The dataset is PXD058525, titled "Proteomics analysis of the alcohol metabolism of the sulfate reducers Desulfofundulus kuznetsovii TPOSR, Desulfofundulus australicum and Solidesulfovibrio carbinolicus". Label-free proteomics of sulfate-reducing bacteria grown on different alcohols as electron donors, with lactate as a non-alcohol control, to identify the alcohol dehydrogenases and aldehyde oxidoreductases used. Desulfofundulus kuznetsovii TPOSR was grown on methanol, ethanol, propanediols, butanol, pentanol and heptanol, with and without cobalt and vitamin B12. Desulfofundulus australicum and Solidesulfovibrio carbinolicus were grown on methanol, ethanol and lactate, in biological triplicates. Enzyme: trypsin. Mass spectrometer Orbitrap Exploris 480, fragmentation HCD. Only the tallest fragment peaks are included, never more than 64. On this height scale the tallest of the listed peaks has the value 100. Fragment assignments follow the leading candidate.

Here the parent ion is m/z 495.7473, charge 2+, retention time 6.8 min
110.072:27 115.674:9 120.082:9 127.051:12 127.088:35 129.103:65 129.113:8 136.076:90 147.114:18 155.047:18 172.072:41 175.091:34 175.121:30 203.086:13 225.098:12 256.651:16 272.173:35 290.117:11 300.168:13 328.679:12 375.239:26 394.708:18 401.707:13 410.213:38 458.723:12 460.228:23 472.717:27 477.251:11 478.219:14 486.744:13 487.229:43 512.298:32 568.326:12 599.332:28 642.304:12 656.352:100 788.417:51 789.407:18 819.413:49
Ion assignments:
175.12  y1
375.24  y3
512.30  y4
256.65  y4^2
599.33  y5
300.17  y5^2
656.35  y6
328.68  y6^2
819.41  y7
410.21  y7^2
172.07  b2
458.72  y8-17^2
155.05  b2-17
486.74  parent-18^2
487.23  parent-17^2
225.10  SH internal
110.07  imm H
129.11  imm R
136.08  imm Y
Potential peptides: {"GNYGSHSLR": "90%"}
Formula: C41H63N15O14
Calculated mass: 989.4679 Da
Cleavages seen: 6 of 8
Observed mass: 989.480 Da
Order taken from the database: G1-N2, S7-L8